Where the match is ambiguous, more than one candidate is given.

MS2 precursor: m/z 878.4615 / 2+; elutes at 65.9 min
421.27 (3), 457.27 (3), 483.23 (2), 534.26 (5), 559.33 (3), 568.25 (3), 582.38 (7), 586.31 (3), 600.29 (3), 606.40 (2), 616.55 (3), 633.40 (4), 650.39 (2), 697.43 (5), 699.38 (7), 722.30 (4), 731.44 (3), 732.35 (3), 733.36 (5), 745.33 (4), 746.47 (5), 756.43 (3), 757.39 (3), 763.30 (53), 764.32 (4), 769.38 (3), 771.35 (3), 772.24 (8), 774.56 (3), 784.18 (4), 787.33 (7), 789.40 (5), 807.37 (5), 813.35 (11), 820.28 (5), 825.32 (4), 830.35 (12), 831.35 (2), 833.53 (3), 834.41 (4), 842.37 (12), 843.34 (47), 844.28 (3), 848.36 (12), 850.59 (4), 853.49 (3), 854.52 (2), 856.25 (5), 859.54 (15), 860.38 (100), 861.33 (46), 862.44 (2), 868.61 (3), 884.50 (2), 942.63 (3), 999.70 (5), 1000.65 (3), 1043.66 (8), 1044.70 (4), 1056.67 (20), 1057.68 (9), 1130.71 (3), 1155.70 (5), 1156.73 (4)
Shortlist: none found
Precursor neutral mass: 1754.908 Da

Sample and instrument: This sample is of Myxococcus xanthus DK 1622 origin. Experimental condition: strain: DK1622; material: colony cells from interaction zone; medium: CTT agar (1.5%); pairing: wild type with wild type (non-boundary); genotype: wild type. Digestion protease: trypsin. The fragmentation method was CID, and the measurements were made on LTQ Orbitrap Velos. The fragment scans are low resolution (about ±0.5 m/z).